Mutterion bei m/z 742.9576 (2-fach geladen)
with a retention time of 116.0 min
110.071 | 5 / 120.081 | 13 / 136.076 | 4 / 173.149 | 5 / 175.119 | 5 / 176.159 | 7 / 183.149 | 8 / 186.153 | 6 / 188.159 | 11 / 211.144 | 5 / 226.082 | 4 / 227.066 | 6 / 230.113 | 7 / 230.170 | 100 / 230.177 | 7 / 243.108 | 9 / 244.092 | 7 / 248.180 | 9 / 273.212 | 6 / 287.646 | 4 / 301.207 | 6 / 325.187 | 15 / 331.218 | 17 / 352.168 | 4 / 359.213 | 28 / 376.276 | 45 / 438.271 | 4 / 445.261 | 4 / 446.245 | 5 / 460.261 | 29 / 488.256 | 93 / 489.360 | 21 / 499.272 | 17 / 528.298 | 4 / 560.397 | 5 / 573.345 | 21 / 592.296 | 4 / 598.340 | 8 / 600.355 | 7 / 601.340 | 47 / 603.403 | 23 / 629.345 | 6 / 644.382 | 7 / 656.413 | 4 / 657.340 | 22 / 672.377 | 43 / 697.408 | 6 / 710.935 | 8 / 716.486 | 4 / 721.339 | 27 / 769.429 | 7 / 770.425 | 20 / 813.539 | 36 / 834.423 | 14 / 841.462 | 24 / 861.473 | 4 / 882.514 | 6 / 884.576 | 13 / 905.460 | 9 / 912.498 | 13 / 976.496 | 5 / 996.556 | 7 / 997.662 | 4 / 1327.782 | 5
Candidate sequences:
1) [TMT6plex]-EEIAPINLK[TMT6plex]	0.99
PTMs: a TMT 6/10/11-plex tag on the N-terminus and a TMT 6/10/11-plex tag on K9
Calculated mass: 1483.9016 Da
Error: -0.6 ppm
Explained intensity: 63%
Bond coverage: 8 of 8
Fragment assignments: {"y1": 376.276, "y2": 489.360, "y3": 603.403, "y4": 716.486, "y5": 813.539, "y6": 884.576, "y7": 997.662, "b1": 359.213, "b2": 488.256, "b3": 601.340, "b4": 672.377, "b5": 769.429, "b6": 882.514, "b7": 996.556, "a1": 331.218, "a2": 460.261, "a3": 573.345, "a4": 644.382, "int(PI-CO)": 183.149, "int(PI)": 211.144, "int(PIN)": 325.187, "int(PINL)": 438.271, "cleaved tag": 230.170}

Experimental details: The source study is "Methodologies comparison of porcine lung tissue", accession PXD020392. The sample was sourced from Sus scrofa domesticus. The sample: material: lung tissue; tmt mix: control and hydrogen sulfide inhalation lung samples; fraction: fraction 4. The digestion used trypsin. Instrument: Orbitrap Fusion Lumos (fragmentation by HCD).